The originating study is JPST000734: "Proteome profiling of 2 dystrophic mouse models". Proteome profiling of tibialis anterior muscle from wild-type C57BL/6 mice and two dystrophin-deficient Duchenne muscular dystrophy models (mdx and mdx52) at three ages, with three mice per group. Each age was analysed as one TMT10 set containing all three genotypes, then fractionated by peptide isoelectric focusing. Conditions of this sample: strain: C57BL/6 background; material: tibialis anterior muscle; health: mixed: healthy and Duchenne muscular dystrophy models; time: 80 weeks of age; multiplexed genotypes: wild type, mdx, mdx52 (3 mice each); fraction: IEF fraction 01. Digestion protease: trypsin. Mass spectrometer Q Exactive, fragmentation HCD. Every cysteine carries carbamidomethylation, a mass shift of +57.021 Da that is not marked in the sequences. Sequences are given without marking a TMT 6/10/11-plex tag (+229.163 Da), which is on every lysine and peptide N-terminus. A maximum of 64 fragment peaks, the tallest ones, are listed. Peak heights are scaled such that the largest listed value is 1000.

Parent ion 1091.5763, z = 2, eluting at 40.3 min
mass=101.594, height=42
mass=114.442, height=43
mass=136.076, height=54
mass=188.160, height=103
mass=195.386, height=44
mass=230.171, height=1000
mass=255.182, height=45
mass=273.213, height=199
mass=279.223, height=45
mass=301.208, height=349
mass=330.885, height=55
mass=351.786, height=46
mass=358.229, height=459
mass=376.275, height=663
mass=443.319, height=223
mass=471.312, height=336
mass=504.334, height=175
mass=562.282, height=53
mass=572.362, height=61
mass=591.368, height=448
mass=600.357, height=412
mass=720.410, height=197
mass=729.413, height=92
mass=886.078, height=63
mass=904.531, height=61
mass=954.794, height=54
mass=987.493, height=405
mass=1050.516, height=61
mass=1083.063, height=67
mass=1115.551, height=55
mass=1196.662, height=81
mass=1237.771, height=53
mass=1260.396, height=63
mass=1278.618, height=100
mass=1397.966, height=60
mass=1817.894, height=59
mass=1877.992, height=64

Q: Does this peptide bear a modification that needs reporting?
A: None to report.

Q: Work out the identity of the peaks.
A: 376.275 y1, 504.334 y2, 591.368 y3, 720.410 y4, 904.531 y6, 301.208 b1, 358.229 b2, 471.312 b3, 600.357 b4, 987.493 b8, 1115.551 b10, 1278.618 b11, 273.213 a1, 443.319 a3, 572.362 a4, 1083.063 precursor-NH3++, 136.076 imm. Y, 230.171 tag ion

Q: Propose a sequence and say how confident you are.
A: AGLEQGSDAGYLAESQK, probability 0.99